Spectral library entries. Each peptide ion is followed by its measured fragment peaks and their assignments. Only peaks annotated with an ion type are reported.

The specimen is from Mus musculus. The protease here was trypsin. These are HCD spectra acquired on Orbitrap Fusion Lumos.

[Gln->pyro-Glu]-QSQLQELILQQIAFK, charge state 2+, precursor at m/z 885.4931
120.081 / 384 imm F
309.119 / 304 b3-H2O
327.129 / 1000 b3
440.212 / 457 b4
697.314 / 461 b6
734.414 / 281 y6
847.502 / 260 y7
960.576 / 312 y8
1073.668 / 243 y9
1202.707 / 382 y10
ID confidence: 0.99

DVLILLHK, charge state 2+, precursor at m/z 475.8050
110.071 / 132 imm H
129.102 / 54 y1-H2O
130.086 / 25 y1-NH3
147.113 / 62 y1
187.108 / 1000 a2
199.180 / 139 internal-LI-CO
215.102 / 433 b2
223.155 / 16 internal-LH-CO
227.175 / 87 internal-LI
251.149 / 61 internal-LH
266.160 / 109 y2-H2O
284.171 / 243 y2
328.186 / 145 b3
340.259 / 48 internal-LIL
364.235 / 51 internal-LLH
368.757 / 73 y6++
397.255 / 88 y3
441.271 / 22 b4
510.339 / 231 y4
623.423 / 241 y5
736.506 / 263 y6
ID confidence: 0.99

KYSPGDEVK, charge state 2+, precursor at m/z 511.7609
129.102 / 1000 y1-H2O
130.086 / 150 y1-NH3
136.076 / 108 imm Y
147.113 / 287 y1
644.322 / 110 y6
731.356 / 181 y7
894.420 / 165 y8
ID confidence: 0.99